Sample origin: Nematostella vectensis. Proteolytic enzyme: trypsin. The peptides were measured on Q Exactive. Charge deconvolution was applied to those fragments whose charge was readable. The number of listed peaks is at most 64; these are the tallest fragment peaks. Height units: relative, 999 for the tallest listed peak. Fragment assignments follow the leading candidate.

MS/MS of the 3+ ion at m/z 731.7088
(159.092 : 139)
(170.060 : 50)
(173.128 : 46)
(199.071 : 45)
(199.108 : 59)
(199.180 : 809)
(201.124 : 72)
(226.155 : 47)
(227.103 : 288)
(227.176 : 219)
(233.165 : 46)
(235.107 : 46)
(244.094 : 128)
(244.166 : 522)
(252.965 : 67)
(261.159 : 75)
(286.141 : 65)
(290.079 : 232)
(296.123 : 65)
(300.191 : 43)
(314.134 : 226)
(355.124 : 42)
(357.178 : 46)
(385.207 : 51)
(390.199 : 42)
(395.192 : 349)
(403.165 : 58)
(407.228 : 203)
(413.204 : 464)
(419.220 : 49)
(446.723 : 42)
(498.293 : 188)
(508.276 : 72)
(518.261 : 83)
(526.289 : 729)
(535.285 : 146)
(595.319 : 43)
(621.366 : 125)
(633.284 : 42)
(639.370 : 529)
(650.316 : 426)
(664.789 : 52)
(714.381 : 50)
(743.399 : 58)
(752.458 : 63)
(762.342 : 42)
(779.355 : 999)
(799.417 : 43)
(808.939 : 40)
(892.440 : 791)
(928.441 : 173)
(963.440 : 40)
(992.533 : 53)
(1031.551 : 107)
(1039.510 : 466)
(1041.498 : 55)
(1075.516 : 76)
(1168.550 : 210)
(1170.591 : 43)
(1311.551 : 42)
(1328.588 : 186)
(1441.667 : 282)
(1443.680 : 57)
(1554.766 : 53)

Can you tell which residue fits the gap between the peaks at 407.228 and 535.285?
Observed difference: 128.057. Matching residue: glutamine (Q). Residue mass: 128.059.

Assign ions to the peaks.
int PE-CO at 199.11 | a2 at 199.18 | y2-H2O at 226.16 | int PE at 227.10 | b2 at 227.18 | int FL-CO at 233.17 | int DQ at 244.09 | y2 at 244.17 | int FL at 261.16 | int C(cam)E at 290.08 | int PES-H2O at 296.12 | int SVI at 300.19 | int PES at 314.13 | y3-NH3 at 390.20 | int IC(cam)E at 403.17 | y3 at 407.23 | int PESV at 413.20 | y7(2+) at 446.72 | y4-NH3 at 518.26 | int PESVI at 526.29 | y4 at 535.29 | b6-H2O at 621.37 | y5-NH3 at 633.28 | b6 at 639.37 | y5 at 650.32 | y10(2+) at 664.79 | b7 at 752.46 | y6 at 779.36 | y7 at 892.44 | y8 at 1039.51 | y9 at 1168.55 | y10-NH3 at 1311.55 | y10 at 1328.59 | y11 at 1441.67 | y12 at 1554.77

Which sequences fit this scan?
LIPESVIIC(cam)EFLEDQYPK (99%)

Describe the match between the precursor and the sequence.
Since the calculated m/z is 731.7098, the error works out to -1.3 ppm.

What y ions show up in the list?
y2, y3, y4, y5, y6, y7, y8, y9, y10, y11 and y12.